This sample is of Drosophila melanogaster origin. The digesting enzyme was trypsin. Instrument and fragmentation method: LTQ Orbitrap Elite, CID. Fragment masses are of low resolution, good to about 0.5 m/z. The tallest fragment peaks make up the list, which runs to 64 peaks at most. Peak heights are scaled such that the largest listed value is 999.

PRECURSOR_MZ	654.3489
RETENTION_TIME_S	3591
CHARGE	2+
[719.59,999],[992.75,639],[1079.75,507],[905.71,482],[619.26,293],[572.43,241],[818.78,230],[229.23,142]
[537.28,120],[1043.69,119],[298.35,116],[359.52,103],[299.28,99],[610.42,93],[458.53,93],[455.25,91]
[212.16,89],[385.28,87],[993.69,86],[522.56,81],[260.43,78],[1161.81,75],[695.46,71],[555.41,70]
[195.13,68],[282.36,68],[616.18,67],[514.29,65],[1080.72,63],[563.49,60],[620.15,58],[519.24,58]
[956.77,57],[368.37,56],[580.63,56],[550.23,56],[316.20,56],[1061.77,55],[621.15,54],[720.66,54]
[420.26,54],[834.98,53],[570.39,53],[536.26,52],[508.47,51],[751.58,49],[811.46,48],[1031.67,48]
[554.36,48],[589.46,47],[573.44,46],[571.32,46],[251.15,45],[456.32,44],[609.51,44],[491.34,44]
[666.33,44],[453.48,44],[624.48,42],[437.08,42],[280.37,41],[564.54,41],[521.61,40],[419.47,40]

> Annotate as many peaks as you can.
  212.16 b_2-NH3
  229.23 b_2
  260.43 y_2
  298.35 b_3-H2O
  316.20 b_3
  359.52 y_3
  385.28 b_4-H2O
  453.48 y_8++
  458.53 y_4
  555.41 y_5-NH3
  572.43 b_6-NH3 or y_5
  589.46 b_6
  719.59 y_6
  720.66 y_6 iso1
  818.78 y_7
  905.71 y_8
  992.75 y_9
  993.69 y_9 iso1
  1031.67 b_10-NH3
  1061.77 y_10-H2O
  1079.75 y_10
  1080.72 y_10 iso1
  1161.81 b_11

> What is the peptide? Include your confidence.
NNSSSVFNVVLK - 99%

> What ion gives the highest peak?
m/z 719.59 corresponds to y_6, i.e. the last 6 residues (FNVVLK), charge 1+.